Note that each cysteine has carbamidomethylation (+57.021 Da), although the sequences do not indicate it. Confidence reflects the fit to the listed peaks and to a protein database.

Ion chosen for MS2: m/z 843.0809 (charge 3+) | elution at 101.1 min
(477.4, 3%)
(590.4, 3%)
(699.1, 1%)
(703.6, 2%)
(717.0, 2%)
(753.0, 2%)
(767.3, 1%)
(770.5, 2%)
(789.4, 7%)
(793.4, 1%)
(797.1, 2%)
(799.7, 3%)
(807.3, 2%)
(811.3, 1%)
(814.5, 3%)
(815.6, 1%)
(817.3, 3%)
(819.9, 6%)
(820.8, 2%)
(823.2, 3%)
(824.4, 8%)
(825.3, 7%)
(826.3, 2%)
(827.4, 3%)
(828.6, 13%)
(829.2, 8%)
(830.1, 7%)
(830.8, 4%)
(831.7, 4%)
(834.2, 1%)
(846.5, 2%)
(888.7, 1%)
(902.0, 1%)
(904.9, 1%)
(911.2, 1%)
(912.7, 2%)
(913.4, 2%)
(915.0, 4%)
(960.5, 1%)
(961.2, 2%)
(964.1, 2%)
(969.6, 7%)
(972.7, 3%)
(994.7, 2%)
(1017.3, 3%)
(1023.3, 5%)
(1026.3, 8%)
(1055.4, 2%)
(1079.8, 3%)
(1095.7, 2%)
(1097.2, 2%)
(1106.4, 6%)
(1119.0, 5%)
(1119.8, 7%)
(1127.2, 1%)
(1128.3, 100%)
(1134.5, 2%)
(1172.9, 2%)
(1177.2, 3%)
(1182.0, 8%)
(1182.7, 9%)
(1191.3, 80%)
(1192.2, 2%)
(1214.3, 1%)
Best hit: SGQPLTDAHYQSFTYQILCGLK
How sure: 0.99
Other candidates: nothing close
Monoisotopic mass: 2526.2213 Da | Protein: Mitogen-activated protein kinase SLT2/MPK1 (SLT2, Q00772) | Position in protein: 121-142 | Protein's organism: Saccharomyces cerevisiae | Stretches of unproven order: S1-Q3, H9-T14, Y15-I17, C19-L21
Annotated peaks:
477.4	y4
590.4	y5
770.5	b8
915.0	y15++
969.6	b17++
972.7	y16++
994.7	y8
1023.3	y17++
1026.3	b18++
1079.8	y18++
1128.3	y19++
1182.0	b21-H2O++
1191.3	b21++

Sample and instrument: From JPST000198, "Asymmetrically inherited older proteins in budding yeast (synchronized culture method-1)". The sample comes from Saccharomyces cerevisiae. Recorded for this sample: material: mother cells; treatment: alpha-factor synchronization; time: one cell cycle after G1 release; fraction: fraction 15. Digested with trypsin. The experiment used LTQ Orbitrap as its mass spectrometer. Fragment masses are of low resolution, good to about 0.5 m/z.